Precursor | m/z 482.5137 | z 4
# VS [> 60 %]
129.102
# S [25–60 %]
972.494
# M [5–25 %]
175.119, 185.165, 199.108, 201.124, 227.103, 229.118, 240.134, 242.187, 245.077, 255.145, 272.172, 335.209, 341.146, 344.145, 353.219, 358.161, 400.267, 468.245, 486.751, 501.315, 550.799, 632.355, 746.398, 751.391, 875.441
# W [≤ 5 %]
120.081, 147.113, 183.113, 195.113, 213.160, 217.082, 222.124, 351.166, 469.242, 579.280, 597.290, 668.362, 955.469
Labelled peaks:
175.12,y1 +R
272.17,y2 +P
400.27,y3 +K
501.32,y4 +T
632.36,y5 +M
746.40,y6 +N
875.44,y7 +E
972.49,y8 +P
486.75,y8 2+
550.80,y9 2+ +K
255.15,y2-NH3
955.47,y8-NH3
240.13,b2-H2O
353.22,b3-H2O
468.25,b4-H2O
597.29,b5-H2O
185.17,VL-CO internal
199.11,PE-CO internal
201.12,LD-CO internal
213.16,VL internal
217.08,DE-CO internal
227.10,PE internal
229.12,LD internal
242.19,KL internal
245.08,DE internal
341.15,PEN internal
344.15,DEV internal
358.16,LDE internal
469.24,KPEN internal
Ranked matches:
1. EKLDEVLKPENMTKPR	secure, 99%
Modifications: none | Formula: C83H143N23O27S | Precursor error: +0.6 ppm | Backbone bonds with an ion: 9 of 15 | Taxon: Treponema denticola | Observed mass: 1926.026 Da

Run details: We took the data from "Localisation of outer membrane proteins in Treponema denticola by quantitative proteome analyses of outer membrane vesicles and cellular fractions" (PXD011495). The sample was prepared from Treponema denticola ATCC 35405. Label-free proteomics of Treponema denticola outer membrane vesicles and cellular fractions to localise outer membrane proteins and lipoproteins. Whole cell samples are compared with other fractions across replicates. Conditions of this sample: strain: ATCC 35405. The sample was digested using trypsin. Precursors were fragmented using HCD; instrument: Q Exactive.